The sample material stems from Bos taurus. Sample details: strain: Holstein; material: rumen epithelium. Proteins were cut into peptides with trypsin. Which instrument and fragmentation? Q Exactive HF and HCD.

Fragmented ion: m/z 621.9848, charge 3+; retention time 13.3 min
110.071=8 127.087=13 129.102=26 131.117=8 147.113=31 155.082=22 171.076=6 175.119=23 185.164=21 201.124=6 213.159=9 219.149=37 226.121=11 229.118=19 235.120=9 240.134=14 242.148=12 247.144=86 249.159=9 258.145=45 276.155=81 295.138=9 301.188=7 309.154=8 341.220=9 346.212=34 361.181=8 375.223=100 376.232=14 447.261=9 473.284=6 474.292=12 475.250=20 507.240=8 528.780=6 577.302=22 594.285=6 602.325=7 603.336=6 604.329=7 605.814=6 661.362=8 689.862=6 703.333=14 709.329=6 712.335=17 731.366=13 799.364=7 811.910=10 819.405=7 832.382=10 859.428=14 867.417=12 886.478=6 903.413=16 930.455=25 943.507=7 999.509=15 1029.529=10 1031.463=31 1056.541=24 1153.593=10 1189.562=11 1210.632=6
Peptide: LQAKPHC[Carbamidomethyl]VAQEEQGLR [99%]
Mods: carbamidomethylation on C7 | Calculated monoisotopic mass: 1862.9421 Da | Error: -5.1 ppm | Intensity explained: 17% | Backbone bonds with an ion: 10 of 15 | Species: Bos taurus | Precursor neutral mass: 1862.933 Da | Order not shown by the fragments: L1-Q2, A3-K4, P5-H6, Q13-L15
Identified fragments: 110.071 imm. H; 175.119 y1; 242.148 b2; 473.284 y4; 602.325 y5; 703.333 y12-H2O++; 712.335 y12++; 731.366 y6; 811.910 y14++; 859.428 y7; 867.417 y15-NH3++; 930.455 y8; 1029.529 y9; 1189.562 y10